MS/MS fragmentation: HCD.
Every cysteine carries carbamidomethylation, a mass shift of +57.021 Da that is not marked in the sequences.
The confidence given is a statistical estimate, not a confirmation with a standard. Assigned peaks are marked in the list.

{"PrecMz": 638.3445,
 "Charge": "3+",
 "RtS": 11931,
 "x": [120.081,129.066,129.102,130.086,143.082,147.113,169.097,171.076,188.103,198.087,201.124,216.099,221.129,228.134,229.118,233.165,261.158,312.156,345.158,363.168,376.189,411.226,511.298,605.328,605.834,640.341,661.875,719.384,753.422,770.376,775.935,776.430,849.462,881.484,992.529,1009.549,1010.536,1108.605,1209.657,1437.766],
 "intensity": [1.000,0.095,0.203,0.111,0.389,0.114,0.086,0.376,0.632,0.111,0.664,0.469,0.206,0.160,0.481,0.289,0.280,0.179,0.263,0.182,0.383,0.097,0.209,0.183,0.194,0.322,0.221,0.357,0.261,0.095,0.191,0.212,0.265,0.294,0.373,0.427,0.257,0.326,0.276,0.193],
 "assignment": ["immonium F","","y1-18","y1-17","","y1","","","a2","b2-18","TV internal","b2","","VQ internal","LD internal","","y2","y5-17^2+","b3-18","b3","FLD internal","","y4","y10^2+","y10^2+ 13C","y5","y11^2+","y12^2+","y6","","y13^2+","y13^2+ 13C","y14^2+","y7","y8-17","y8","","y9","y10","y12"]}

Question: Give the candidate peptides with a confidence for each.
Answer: NTFLDLTVQQIEHLNK
Chance of being right: 0.99

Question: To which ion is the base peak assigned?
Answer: mz=120.081; ion=immonium F; description=the immonium ion of phenylalanine

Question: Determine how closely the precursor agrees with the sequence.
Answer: The calculated m/z is 638.3424, so the error is +3.3 ppm.

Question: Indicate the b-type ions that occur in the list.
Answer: b2 and b3.